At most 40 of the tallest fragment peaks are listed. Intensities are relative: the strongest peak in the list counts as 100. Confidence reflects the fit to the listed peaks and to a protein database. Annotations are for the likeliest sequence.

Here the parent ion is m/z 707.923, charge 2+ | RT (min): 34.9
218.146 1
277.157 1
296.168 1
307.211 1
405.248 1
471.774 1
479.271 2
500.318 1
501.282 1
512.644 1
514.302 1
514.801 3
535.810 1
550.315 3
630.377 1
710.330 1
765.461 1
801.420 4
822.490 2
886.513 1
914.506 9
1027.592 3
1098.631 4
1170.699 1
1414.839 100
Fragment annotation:
mz,ion
218.146,y2 +AK
277.157,b2 +LY
801.420,b7
914.506,b8 +I
1027.592,b9 +I
514.302,b9^2
1098.631,b10 +A
405.248,y8-NH3^2
886.513,a8
1414.839,precursor
First choice: LYGVRPDIIAVAK (prob. 99%)
Modifications: none; Share of listed intensity explained: 85%; Backbone bonds with an ion: 6 of 12; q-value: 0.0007; Organism: Caulobacter vibrioides; Neutral mass: 1413.831 Da; Termini: one end was not made by the enzyme; Order not fixed by the main ion series: L1-Y2, G3-D7, A12-K13

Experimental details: Sampled organism(s): Caulobacter vibrioides NA1000. Peptides were produced with trypsin as the protease. The spectra were recorded on timsTOF Pro.